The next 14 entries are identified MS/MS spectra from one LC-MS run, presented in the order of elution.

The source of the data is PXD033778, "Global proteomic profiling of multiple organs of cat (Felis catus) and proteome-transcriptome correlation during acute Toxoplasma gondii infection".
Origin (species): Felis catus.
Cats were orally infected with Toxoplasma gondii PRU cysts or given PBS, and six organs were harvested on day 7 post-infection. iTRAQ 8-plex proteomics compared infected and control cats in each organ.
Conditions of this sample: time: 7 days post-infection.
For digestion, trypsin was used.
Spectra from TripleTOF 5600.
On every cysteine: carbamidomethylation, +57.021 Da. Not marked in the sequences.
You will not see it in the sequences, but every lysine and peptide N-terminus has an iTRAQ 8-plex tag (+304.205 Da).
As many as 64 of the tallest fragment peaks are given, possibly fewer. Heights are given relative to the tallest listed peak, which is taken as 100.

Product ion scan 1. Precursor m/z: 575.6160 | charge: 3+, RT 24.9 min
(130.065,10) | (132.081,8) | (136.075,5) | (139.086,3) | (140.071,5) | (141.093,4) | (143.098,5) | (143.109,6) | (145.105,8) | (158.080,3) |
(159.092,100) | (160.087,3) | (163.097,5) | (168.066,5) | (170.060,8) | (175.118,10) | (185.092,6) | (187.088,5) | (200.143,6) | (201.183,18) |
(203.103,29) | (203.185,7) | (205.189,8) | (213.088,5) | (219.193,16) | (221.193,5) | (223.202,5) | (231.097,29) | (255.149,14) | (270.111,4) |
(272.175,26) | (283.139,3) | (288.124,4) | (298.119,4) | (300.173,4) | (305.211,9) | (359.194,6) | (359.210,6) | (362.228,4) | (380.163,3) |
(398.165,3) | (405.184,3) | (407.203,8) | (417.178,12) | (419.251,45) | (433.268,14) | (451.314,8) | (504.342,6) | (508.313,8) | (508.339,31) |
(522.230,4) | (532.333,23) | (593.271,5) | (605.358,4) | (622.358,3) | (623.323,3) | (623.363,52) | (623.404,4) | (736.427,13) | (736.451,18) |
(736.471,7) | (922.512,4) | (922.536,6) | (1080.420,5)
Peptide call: NIINEEDADTMR
Reliability: 0.90
Stretches of unproven order: N4-D7, T10-M11
Fragment matches: 175.118 (y1) | 407.203 (y3) | 522.230 (y4) | 593.271 (y5) | 1080.420 (y9) | 419.251 (b1) | 532.333 (b2) | 504.342 (a2) | 305.211 (whole tag)

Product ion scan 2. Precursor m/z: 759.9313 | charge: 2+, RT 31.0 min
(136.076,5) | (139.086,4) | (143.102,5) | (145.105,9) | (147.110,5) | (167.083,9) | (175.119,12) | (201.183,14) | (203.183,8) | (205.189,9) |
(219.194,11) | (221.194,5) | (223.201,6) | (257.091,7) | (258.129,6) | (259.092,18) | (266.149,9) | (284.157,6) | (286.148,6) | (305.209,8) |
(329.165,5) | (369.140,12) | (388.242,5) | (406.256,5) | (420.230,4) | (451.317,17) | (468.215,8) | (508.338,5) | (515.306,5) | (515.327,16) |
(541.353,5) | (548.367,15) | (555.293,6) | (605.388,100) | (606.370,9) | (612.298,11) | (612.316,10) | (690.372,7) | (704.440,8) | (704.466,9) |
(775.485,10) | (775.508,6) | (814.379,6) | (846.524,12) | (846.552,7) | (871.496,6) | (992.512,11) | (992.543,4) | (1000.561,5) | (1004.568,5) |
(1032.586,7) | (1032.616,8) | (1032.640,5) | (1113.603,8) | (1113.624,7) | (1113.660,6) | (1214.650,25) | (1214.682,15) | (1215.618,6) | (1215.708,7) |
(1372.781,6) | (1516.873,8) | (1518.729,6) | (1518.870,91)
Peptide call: TLEQIDVIQR
Reliability: 0.90
Stretches of unproven order: Q4-D6, V7-Q9
Fragment matches: 175.119 (y1) | 515.327 (y4) | 871.496 (y7) | 1000.561 (y8) | 1113.624 (y9) | 406.256 (b1) | 1004.568 (b6) | 286.148 (y2-NH3) | 1518.870 (precursor)

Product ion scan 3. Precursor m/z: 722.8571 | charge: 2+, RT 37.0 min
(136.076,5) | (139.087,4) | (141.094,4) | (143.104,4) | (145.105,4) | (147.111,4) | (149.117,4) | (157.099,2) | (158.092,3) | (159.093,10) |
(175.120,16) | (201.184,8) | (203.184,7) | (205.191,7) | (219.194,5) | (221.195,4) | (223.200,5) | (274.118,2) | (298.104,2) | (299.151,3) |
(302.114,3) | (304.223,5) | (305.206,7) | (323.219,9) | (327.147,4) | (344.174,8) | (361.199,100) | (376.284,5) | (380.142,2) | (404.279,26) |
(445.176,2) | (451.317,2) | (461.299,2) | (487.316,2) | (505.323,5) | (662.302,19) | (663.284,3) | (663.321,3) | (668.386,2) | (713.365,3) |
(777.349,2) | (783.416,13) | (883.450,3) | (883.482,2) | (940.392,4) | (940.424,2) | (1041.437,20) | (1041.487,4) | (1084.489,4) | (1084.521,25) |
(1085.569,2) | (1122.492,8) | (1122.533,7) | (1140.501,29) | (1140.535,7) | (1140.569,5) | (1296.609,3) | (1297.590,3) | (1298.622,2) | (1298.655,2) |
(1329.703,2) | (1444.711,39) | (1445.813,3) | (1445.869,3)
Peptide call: VTYDWDWR
Reliability: 0.99
Stretches of unproven order: W5-D6
Fragment matches: 175.120 (y1) | 361.199 (y2) | 662.302 (y4) | 940.392 (y6) | 1041.437 (y7) | 404.279 (b1) | 505.323 (b2) | 668.386 (b3) | 783.416 (b4) | 1084.521 (b6) | 158.092 (y1-NH3) | 344.174 (y2-NH3) | 487.316 (b2-H2O) | 376.284 (a1) | 1444.711 (precursor) | 274.118 (int DW-CO) | 302.114 (int DW) | 380.142 (int TYD) | 136.076 (Imm-Y) | 159.093 (Imm-W)

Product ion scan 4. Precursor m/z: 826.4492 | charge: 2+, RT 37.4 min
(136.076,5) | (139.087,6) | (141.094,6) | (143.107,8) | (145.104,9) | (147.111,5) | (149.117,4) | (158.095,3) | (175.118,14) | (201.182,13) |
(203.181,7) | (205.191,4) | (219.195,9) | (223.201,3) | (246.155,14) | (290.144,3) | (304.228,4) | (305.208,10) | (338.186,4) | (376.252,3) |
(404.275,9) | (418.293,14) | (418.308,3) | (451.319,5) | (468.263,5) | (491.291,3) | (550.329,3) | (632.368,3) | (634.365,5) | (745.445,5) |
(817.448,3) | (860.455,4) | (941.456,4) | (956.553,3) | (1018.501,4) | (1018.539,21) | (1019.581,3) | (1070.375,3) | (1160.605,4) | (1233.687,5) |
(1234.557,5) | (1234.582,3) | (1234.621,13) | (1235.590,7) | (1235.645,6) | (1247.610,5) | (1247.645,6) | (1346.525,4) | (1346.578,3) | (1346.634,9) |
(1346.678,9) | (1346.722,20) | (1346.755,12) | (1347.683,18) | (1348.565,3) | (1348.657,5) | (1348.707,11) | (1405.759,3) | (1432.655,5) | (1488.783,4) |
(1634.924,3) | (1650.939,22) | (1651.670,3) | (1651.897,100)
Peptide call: ITDGTMLQAIER
Reliability: 0.90
Stretches of unproven order: T2-D3, G4-T5, M6-A9
Fragment matches: 175.118 (y1) | 860.455 (y7) | 1018.539 (y9) | 1234.621 (y11) | 418.293 (b1) | 634.365 (b3) | 1235.645 (b9) | 1348.707 (b10) | 158.095 (y1-NH3) | 817.448 (precursor-H2O^2) | 305.208 (whole tag)

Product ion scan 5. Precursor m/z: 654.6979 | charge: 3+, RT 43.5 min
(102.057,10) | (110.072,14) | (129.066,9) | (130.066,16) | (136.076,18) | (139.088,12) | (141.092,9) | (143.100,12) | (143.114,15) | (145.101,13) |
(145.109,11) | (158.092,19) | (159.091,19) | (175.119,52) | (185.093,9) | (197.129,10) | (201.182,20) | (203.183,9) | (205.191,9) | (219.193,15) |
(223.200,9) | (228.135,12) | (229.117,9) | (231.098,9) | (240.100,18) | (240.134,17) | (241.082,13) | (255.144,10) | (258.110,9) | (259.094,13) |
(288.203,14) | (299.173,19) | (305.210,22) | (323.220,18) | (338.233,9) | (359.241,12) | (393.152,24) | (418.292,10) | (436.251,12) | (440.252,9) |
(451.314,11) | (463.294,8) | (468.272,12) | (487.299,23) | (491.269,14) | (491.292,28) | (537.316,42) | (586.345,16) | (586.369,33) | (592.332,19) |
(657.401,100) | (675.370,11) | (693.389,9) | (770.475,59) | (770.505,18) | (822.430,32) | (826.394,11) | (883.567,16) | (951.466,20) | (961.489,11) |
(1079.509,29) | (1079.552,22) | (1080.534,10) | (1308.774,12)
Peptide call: WTTEEQLLAVQAIR
Reliability: 0.99
Stretches of unproven order: none
Fragment matches: 175.119 (y1) | 288.203 (y2) | 359.241 (y3) | 487.299 (y4) | 586.369 (y5) | 657.401 (y6) | 770.475 (y7) | 883.567 (y8) | 491.292 (b1) | 592.332 (b2) | 693.389 (b3) | 822.430 (b4) | 951.466 (b5) | 158.092 (y1-NH3) | 675.370 (b3-H2O) | 463.294 (a1) | 228.135 (int VQ) | 231.098 (int TE) | 240.100 (int EQ-H2O) | 241.082 (int EE-H2O) | 258.110 (int EQ) | 259.094 (int EE) | 299.173 (int AVQ) | 159.091 (Imm-W) | 305.210 (whole tag)

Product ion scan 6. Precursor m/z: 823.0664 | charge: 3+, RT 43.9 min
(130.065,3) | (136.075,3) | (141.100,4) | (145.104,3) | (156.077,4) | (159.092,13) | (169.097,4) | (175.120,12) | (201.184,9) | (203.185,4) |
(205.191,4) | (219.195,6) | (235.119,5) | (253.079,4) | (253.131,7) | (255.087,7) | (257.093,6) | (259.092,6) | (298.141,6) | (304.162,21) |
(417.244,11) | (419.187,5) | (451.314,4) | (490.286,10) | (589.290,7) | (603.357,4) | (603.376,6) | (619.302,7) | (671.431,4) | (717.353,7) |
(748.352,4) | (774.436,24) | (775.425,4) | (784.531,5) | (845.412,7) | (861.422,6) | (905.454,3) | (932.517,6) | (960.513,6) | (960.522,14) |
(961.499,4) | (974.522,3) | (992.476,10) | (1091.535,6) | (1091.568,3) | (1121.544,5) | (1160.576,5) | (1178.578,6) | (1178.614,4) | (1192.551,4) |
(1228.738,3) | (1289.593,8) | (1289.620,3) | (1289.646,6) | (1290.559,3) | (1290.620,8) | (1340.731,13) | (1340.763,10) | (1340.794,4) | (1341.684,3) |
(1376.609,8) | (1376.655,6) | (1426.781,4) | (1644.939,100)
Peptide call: GQLGNWMSPAEFQQAVDER
Reliability: 0.99
Stretches of unproven order: G1-Q2, G4-N5, A15-V16
Fragment matches: 175.120 (y1) | 304.162 (y2) | 419.187 (y3) | 589.290 (y5) | 717.353 (y6) | 845.412 (y7) | 992.476 (y8) | 1121.544 (y9) | 1192.551 (y10) | 1289.620 (y11) | 1376.655 (y12) | 490.286 (b2) | 603.376 (b3) | 774.436 (b5) | 960.522 (b6) | 1091.568 (b7) | 1178.578 (b8) | 1160.576 (b8-H2O) | 298.141 (int PAE) | 159.092 (Imm-W)

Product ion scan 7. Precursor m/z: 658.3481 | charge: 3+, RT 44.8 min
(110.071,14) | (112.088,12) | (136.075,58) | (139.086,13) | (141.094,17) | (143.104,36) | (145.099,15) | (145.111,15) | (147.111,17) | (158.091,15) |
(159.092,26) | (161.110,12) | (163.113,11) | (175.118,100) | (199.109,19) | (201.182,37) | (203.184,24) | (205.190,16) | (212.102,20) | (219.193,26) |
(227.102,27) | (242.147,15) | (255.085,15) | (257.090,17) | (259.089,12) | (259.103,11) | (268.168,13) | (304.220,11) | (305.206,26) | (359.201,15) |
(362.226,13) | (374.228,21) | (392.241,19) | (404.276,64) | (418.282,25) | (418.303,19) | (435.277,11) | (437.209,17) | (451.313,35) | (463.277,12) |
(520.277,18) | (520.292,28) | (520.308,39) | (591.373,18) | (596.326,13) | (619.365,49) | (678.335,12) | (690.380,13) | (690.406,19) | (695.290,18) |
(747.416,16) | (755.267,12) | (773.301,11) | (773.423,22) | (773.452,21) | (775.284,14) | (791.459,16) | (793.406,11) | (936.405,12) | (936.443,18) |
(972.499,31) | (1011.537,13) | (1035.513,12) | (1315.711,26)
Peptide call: SAGVATFVIQEEFDR
Reliability: 0.85
Alternatives: SAGVATFVLQEEFDR (0.10)
These differ only by I and L, which have the same mass.
Stretches of unproven order: I9-Q10, F13-D14
Fragment matches (first sequence): 175.118 (y1) | 437.209 (y3) | 695.290 (y5) | 936.443 (y7) | 1035.513 (y8) | 392.241 (b1) | 463.277 (b2) | 520.308 (b3) | 619.365 (b4) | 690.406 (b5) | 791.459 (b6) | 158.091 (y1-NH3) | 773.452 (b6-H2O) | 591.373 (a4) | 112.088 (Imm-R-NH3)

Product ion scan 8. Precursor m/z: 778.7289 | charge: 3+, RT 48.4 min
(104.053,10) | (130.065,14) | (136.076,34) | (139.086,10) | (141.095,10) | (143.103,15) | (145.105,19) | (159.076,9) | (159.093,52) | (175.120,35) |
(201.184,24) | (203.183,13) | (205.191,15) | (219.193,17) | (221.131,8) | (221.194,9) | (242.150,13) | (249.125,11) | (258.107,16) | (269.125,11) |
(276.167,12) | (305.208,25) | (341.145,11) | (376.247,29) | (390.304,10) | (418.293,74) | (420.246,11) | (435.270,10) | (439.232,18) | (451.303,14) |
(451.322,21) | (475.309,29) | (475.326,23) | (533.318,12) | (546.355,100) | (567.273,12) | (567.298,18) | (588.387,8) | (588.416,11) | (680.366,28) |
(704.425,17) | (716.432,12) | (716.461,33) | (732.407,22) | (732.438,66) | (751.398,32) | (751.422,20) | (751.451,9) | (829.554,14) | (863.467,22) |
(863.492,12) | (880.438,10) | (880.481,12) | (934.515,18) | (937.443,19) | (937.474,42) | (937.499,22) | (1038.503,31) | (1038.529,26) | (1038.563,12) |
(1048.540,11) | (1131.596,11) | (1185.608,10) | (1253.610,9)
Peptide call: LQWMAGGTFTGEALQYTR
Reliability: 0.99
Stretches of unproven order: none
Fragment matches: 175.120 (y1) | 276.167 (y2) | 439.232 (y3) | 567.298 (y4) | 680.366 (y5) | 751.398 (y6) | 880.438 (y7) | 937.474 (y8) | 1038.529 (y9) | 1185.608 (y10) | 418.293 (b1) | 546.355 (b2) | 732.438 (b3) | 863.467 (b4) | 934.515 (b5) | 1048.540 (b7) | 1131.596 (b8-H2O) | 390.304 (a1) | 159.076 (int GT) | 242.150 (int LQ) | 249.125 (int TF) | 258.107 (int GEA) | 104.053 (Imm-M) | 136.076 (Imm-Y) | 159.093 (Imm-W)

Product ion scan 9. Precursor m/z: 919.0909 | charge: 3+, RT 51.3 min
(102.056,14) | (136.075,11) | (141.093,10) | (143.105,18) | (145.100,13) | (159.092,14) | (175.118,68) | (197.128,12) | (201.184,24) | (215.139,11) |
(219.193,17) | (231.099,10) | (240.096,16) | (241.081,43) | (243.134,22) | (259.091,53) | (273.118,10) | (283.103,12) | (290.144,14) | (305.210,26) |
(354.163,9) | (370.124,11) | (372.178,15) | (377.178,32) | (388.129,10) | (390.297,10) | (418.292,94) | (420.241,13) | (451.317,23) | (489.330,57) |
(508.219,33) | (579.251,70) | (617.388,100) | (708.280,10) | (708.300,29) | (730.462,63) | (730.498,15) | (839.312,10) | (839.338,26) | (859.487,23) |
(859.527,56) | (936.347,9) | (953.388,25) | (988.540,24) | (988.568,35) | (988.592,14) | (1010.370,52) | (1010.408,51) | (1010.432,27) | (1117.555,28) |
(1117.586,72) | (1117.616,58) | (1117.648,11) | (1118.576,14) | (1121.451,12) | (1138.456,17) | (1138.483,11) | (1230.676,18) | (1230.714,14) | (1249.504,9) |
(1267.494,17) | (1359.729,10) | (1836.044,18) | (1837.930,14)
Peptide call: IAQLEEELEEEQGNMEAMSDR
Reliability: 0.99
Stretches of unproven order: none
Fragment matches: 175.118 (y1) | 290.144 (y2) | 377.178 (y3) | 508.219 (y4) | 579.251 (y5) | 708.300 (y6) | 839.338 (y7) | 953.388 (y8) | 1010.408 (y9) | 1138.456 (y10) | 1267.494 (y11) | 418.292 (b1) | 489.330 (b2) | 617.388 (b3) | 730.462 (b4) | 859.527 (b5) | 988.568 (b6) | 1117.616 (b7) | 1230.676 (b8) | 1359.729 (b9) | 273.118 (y2-NH3) | 936.347 (y8-NH3) | 1121.451 (y10-NH3) | 1249.504 (y11-H2O) | 390.297 (a1) | 215.139 (int LE-CO) | 231.099 (int EE-CO) | 241.081 (int EE-H2O) | 243.134 (int LE) | 259.091 (int EE) | 354.163 (int LEE-H2O) | 372.178 (int LEE) | 102.056 (Imm-E) | 305.210 (whole tag)

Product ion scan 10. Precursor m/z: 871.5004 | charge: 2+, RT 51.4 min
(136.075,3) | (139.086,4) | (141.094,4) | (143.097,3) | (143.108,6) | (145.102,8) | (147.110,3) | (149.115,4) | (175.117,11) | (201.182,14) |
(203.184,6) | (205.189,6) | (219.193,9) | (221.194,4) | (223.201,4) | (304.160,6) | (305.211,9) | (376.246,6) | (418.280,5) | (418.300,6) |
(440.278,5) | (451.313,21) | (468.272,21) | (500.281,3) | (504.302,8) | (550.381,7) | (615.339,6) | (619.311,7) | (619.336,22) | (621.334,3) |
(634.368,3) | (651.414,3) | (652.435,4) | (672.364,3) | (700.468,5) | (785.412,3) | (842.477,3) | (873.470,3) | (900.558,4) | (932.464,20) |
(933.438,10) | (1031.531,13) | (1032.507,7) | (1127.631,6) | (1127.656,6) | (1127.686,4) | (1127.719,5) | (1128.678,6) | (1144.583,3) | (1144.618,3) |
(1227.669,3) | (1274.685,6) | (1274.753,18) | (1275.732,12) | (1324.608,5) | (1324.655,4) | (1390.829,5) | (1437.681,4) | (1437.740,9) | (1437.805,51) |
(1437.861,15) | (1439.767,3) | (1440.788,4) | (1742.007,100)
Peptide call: YFGGLAETVLVLR
Reliability: 0.90
Stretches of unproven order: G4-L5, A6-E7, T8-L12
Fragment matches: 175.117 (y1) | 700.468 (y6) | 900.558 (y8) | 1127.686 (y11) | 1274.753 (y12) | 468.272 (b1) | 615.339 (b2) | 672.364 (b3) | 842.477 (b5) | 440.278 (a1) | 1742.007 (precursor) | 136.075 (Imm-Y) | 305.211 (whole tag)

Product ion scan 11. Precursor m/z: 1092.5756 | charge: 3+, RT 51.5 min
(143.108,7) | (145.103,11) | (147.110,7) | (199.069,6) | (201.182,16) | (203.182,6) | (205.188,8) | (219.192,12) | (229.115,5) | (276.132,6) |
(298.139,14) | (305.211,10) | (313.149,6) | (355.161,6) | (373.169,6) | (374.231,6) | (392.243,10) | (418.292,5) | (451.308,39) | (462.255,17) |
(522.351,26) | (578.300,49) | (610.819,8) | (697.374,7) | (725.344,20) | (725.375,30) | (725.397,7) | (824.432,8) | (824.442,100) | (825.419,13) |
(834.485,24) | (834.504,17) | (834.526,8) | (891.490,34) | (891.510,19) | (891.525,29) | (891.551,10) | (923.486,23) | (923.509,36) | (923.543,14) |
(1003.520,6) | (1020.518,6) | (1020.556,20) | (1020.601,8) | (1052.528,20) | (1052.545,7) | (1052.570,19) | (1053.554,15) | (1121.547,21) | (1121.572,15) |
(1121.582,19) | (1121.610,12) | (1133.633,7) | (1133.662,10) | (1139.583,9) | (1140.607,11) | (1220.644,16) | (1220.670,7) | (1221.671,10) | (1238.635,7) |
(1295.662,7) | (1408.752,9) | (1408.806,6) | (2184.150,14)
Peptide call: SADFVVESVGSEVGSLGFAIEGPSQAK
Reliability: 0.99
Stretches of unproven order: A2-D3, S11-L16, G17-A19, P23-Q25
Fragment matches: 451.308 (y1) | 522.351 (y2) | 834.504 (y5) | 891.525 (y6) | 1020.556 (y7) | 1133.633 (y8) | 1408.752 (y11) | 392.243 (b1) | 578.300 (b3) | 725.375 (b4) | 824.442 (b5) | 923.509 (b6) | 1052.545 (b7) | 1139.583 (b8) | 1238.635 (b9) | 1295.662 (b10) | 1003.520 (y7-NH3) | 1121.582 (b8-H2O) | 1220.644 (b9-H2O) | 697.374 (a4) | 229.115 (int VE) | 276.132 (int GFA) | 313.149 (int PSQ) | 373.169 (int ESVG) | 305.211 (whole tag)

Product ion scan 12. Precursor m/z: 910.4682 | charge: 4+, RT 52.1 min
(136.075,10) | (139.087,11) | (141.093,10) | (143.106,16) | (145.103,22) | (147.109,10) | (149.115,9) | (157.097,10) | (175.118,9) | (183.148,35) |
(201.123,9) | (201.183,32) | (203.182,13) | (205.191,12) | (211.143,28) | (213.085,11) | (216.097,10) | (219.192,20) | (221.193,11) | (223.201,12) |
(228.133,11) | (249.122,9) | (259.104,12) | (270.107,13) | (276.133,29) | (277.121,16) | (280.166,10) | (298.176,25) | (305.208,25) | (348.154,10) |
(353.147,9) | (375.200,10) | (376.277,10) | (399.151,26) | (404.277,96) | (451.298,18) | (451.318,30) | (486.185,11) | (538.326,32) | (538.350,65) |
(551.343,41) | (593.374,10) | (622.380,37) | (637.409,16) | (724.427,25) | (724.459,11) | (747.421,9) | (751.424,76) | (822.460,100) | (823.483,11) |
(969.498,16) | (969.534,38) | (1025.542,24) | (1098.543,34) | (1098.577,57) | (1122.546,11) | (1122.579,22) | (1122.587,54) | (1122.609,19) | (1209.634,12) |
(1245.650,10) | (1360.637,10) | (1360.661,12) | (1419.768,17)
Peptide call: VFAEAFEFDNTGTFQVIPISPNGESVSK
Reliability: 0.90
Stretches of unproven order: N10-E24
Fragment matches: 451.318 (y1) | 538.350 (y2) | 637.409 (y3) | 724.459 (y4) | 404.277 (b1) | 551.343 (b2) | 622.380 (b3) | 751.424 (b4) | 822.460 (b5) | 969.534 (b6) | 1098.577 (b7) | 1245.650 (b8) | 1360.661 (b9) | 376.277 (a1) | 183.148 (int IP-CO) | 201.123 (int IS) | 211.143 (int IP) | 216.097 (int NT) | 228.133 (int QV) | 249.122 (int TF) | 276.133 (int FQ) | 280.166 (int PIS-H2O) | 298.176 (int PIS) | 348.154 (int FAE) | 375.200 (int FQV) | 305.208 (whole tag)

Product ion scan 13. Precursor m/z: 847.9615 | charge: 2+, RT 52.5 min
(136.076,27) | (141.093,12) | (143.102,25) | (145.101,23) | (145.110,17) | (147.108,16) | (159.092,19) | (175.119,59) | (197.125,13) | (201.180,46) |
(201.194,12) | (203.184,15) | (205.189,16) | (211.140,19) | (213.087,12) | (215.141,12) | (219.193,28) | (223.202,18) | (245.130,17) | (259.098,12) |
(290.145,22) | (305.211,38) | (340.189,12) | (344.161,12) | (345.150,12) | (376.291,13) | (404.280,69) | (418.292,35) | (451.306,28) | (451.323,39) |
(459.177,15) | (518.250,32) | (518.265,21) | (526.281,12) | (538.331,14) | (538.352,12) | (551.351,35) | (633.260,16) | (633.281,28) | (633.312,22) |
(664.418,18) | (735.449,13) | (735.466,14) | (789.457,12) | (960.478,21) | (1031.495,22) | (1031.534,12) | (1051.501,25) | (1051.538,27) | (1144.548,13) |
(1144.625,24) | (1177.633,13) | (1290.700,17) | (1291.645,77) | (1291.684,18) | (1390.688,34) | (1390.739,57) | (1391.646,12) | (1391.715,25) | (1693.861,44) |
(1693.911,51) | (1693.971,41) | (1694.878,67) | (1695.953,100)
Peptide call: VFLALVDDVEDR
Reliability: 0.99
Stretches of unproven order: L5-D7, V9-E10
Fragment matches: 175.119 (y1) | 290.145 (y2) | 518.250 (y4) | 633.281 (y5) | 1031.495 (y9) | 1291.645 (y11) | 404.280 (b1) | 551.351 (b2) | 735.466 (b4) | 376.291 (a1) | 305.211 (whole tag)

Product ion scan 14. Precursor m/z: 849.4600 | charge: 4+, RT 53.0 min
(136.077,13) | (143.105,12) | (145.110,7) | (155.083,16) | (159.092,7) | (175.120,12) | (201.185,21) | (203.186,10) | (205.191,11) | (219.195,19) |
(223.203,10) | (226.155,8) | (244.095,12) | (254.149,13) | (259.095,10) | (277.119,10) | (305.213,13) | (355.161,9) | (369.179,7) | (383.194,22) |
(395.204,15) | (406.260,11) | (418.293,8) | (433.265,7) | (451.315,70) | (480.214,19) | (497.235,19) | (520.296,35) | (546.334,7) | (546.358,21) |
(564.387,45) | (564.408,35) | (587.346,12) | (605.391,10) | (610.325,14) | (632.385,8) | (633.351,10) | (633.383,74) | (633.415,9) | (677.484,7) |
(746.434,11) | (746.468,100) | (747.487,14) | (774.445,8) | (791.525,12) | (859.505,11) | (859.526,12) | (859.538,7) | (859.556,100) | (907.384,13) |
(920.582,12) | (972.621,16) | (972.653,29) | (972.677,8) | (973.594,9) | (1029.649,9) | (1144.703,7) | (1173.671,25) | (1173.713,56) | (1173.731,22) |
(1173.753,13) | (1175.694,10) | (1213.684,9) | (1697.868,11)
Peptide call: TNILLLGDSMGDLTMADGVPGVENILK
Reliability: 0.99
Stretches of unproven order: S9-V19, P20-V22
Fragment matches: 451.315 (y1) | 564.408 (y2) | 677.484 (y3) | 791.525 (y4) | 920.582 (y5) | 1173.713 (y8) | 406.260 (b1) | 520.296 (b2) | 633.383 (b3) | 746.468 (b4) | 859.556 (b5) | 972.653 (b6) | 1029.649 (b7) | 1144.703 (b8) | 605.391 (a3) | 155.083 (int PG) | 254.149 (int GVP) | 369.179 (int DGVP) | 383.194 (int PGVE) | 497.235 (int PGVEN) | 305.213 (whole tag)